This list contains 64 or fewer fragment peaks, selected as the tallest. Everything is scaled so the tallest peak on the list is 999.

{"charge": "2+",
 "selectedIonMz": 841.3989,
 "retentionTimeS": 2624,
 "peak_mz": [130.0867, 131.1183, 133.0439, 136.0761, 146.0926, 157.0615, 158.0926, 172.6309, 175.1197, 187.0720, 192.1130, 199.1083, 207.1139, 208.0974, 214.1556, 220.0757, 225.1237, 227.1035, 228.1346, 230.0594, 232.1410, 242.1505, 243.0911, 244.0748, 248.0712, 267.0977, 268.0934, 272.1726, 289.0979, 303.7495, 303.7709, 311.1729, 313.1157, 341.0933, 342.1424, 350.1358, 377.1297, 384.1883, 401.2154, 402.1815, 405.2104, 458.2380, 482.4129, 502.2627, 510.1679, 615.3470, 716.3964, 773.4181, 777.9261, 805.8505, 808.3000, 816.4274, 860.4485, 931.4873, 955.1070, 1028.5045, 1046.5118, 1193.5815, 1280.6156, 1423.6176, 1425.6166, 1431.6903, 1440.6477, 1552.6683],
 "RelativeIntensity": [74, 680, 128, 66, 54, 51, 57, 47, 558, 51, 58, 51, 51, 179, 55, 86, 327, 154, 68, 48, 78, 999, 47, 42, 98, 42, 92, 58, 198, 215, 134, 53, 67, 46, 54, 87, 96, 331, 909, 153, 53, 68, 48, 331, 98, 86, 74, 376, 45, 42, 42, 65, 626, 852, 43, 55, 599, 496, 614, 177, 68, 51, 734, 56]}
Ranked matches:
  IQC[+57.0215]SFDASGTLTPER - confident, 99%
Modified residues: carbamidomethylation on C3
Precursor error: +3.3 ppm
Bond coverage: 12 of 14
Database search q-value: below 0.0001
Source protein: Olfactomedin like 3 (OLFML3, A0A5F5PWX1)
Location: 325-339
Measured neutral mass: 1680.783 Da
Identified fragments: 133.0439 = immonium C(cam) | 158.0926 = y1-NH3 | 175.1197 = y1 | 187.0720 = internal-DA | 199.1083 = internal-TP | 214.1556 = a2 | 220.0757 = internal-C[+57.0215]S-CO | 225.1237 = b2-NH3 | 227.1035 = internal-PE | 230.0594 = internal-C[+57.0215]S-H2O | 242.1505 = b2 | 248.0712 = internal-C[+57.0215]S | 289.0979 = internal-QC[+57.0215] | 350.1358 = internal-SFD | 384.1883 = y3-NH3 | 401.2154 = y3 | 402.1815 = b3 | 502.2627 = y4 | 510.1679 = internal-C[+57.0215]SFD | 615.3470 = y5 | 716.3964 = y6 | 773.4181 = y7 | 860.4485 = y8 | 931.4873 = y9 | 1028.5045 = y10-H2O | 1046.5118 = y10 | 1193.5815 = y11 | 1280.6156 = y12 | 1423.6176 = y13-NH3 | 1440.6477 = y13

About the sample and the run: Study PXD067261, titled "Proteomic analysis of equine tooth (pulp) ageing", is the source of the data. Derived from Equus caballus. Experimental condition: material: dental pulp of cheek tooth; extract: guanidine hydrochloride extract. Proteins were cut into peptides with trypsin. The instrument used was Q Exactive HF.